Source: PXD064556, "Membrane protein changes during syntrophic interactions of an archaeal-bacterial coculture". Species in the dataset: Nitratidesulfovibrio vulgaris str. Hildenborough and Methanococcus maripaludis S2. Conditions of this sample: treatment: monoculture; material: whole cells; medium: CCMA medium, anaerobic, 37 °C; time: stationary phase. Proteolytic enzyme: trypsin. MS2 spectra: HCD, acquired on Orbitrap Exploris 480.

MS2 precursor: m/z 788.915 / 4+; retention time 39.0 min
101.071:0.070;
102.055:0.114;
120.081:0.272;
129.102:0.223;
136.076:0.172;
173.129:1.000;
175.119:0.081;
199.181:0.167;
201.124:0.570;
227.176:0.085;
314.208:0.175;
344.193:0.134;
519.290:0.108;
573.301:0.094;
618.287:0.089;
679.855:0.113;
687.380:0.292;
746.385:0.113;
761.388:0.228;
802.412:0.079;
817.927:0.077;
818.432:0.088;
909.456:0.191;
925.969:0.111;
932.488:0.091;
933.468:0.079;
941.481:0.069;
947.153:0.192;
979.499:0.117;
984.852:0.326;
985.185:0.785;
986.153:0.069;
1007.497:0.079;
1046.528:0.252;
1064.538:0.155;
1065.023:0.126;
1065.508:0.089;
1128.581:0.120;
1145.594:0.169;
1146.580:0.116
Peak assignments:
imm E	102.055
imm Y	136.076
a2	173.129
y1	175.119
internal IL-28	199.181
b2	201.124
internal IL	227.176
b3	314.208
y10^2	573.301
y5	618.287
y12^2	679.855
y6	746.385
y13^2	761.388
y14^2	817.927
y14^2 13C	818.432
y23^3	909.456
y16^2	925.969
y8	932.488
y24^3	947.153
y25^3	984.852
y25^3 13C	985.185
y17^2	1007.497
y9	1046.528
y18^2	1064.538
y19^2	1128.581
y10	1145.594
Assignment: TVILNENIKNYSEIYNVVNSVKNEAER [99%]
Mods: none
Molecular formula: C137H222N38O47
Calculated mass: 3151.6150 Da
Intensity explained: 75%
Protein: Metallopeptidase family M24:Xaa-Pro dipeptidase/Xaa-Pro aminopeptidase (MMP1204, Q6LXY9)
Protein positions: 216-242
Measured neutral mass: 3151.631 Da
Residues whose order the peaks leave open: T1-V2, N5-I8, S12-E13, N16-V17, S20-V21, N23-E26